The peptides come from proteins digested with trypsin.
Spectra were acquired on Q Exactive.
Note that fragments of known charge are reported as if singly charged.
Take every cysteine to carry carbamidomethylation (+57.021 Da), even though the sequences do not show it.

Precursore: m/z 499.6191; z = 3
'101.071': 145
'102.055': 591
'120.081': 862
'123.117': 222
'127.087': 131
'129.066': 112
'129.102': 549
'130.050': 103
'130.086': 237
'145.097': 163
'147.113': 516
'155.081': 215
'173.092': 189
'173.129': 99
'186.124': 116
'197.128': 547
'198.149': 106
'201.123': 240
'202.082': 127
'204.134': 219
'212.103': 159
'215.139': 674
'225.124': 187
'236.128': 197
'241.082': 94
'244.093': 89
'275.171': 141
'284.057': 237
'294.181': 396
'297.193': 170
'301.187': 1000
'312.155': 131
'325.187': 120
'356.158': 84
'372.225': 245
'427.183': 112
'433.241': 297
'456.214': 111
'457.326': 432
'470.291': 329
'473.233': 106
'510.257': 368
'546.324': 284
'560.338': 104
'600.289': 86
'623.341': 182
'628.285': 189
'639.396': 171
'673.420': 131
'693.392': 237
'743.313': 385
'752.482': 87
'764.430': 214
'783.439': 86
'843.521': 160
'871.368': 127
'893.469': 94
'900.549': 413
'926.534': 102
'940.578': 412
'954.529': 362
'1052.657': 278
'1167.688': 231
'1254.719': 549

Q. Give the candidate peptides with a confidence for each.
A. ELSDIAQRIVAPGK (confidence 0.99)

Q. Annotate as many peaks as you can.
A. y(3) (301.187) | a(2) (215.139) | a(1) (102.055) | y(12) (1254.719) | y(1)-H2O (129.102) | y(1) (147.113) | y(9)++ (470.291) | y(10) (1052.657) | y(4) (372.225) | y(1)-NH3 (130.086) | y(11) (1167.688) | y(2) (204.134) | b(2)-H2O (225.124) | immonium Q (101.071) | b(3)-H2O (312.155) | VAPG internal (325.187) | y(2)-H2O (186.124) | b(4)-H2O (427.183)

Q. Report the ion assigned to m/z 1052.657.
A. Peak at m/z 1052.657, assigned y(10): the last 10 residues (IAQRIVAPGK), charge 1+.

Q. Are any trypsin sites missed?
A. 1: after R8.

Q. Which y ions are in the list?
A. y1, y2, y3, y4, y9, y10, y11 and y12.

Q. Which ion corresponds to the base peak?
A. The peak at m/z 301.187 comes from y(3), that is, the last 3 residues (PGK), charge 1+.